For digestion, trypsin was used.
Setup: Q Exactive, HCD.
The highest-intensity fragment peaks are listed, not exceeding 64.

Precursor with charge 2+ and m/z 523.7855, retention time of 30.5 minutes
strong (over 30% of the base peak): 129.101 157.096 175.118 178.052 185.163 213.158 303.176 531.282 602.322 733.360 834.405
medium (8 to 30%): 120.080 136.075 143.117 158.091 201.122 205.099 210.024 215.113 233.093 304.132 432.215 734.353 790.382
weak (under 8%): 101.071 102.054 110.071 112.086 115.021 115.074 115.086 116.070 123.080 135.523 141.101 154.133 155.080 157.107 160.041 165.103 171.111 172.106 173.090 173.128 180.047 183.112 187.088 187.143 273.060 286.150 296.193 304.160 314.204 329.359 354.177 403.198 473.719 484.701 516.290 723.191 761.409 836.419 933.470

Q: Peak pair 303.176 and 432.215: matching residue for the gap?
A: The gap amounts to 129.039; the matching residue is glutamate (E) at residue mass 129.043.

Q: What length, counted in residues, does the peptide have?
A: 10 residues.

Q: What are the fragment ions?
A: 175.118 y1, 303.176 y3, 432.215 y4, 531.282 y5, 602.322 y6, 733.360 y7, 834.405 y8, 933.470 y9, 213.158 b2, 314.204 b3, 516.290 b5, 157.107 y1-H2O, 158.091 y1-NH3, 215.113 y2-NH3, 286.150 y3-NH3, 296.193 b3-H2O, 185.163 a2, 143.117 internal-AV-CO, 171.111 internal-AV, 173.128 internal-VT-CO, 183.112 internal-VT-H2O, 201.122 internal-VT, 205.099 internal-TM-CO, 233.093 internal-TM, 304.132 internal-TMA, 403.198 internal-VTMA, 102.054 E immonium, 112.086 R-NH3 immonium

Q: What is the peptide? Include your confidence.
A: IVTMAVEAGR
Conf.: 0.99

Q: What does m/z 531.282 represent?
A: m/z 531.282 is labelled y5, which refers to the last 5 residues (VEAGR), charge 1+.

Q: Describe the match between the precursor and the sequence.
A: The expected m/z is 523.7868, making the error -2.5 ppm.

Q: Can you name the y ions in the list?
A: y1, y3, y4, y5, y6, y7, y8 and y9.

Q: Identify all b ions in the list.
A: b2, b3 and b5.